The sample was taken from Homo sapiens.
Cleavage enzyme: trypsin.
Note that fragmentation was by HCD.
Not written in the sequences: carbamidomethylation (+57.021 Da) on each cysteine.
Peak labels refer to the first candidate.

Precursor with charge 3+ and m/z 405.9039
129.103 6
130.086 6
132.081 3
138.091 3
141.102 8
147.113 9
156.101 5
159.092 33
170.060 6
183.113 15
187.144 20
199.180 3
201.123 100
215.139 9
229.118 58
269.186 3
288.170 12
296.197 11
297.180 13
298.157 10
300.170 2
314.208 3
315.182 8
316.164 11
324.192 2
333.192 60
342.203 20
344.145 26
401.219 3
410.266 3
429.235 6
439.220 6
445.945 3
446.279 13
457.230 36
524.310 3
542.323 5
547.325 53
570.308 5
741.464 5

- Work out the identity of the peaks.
  147.113 y1 +K, 333.192 y2 +W, 446.279 y3 +L, 547.325 y4 +T, 229.118 b2 +DL, 342.203 b3 +I, 457.230 b4 +D, 570.308 b5 +L, 129.103 y1-H2O, 130.086 y1-NH3, 315.182 y2-H2O, 316.164 y2-NH3, 741.464 y6-H2O, 542.323 y9-NH3 2+, 324.192 b3-H2O, 439.220 b4-H2O, 201.123 a2, 314.208 a3, 429.235 a4, 187.144 internal-TL-CO, 215.139 internal-TL, 300.170 internal-LW, 401.219 internal-TLW, 159.092 immonium W

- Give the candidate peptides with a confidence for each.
  DLIDLVTLWK, probability 99%

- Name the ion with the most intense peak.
  m/z 201.123 = a2; the first 2 residues (DL), charge 1+, minus CO.

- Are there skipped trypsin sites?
  Zero.

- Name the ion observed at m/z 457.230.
  Ion b4 is the peak at m/z 457.230: the first 4 residues (DLID), charge 1+.

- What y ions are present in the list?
  y1, y2, y3 and y4.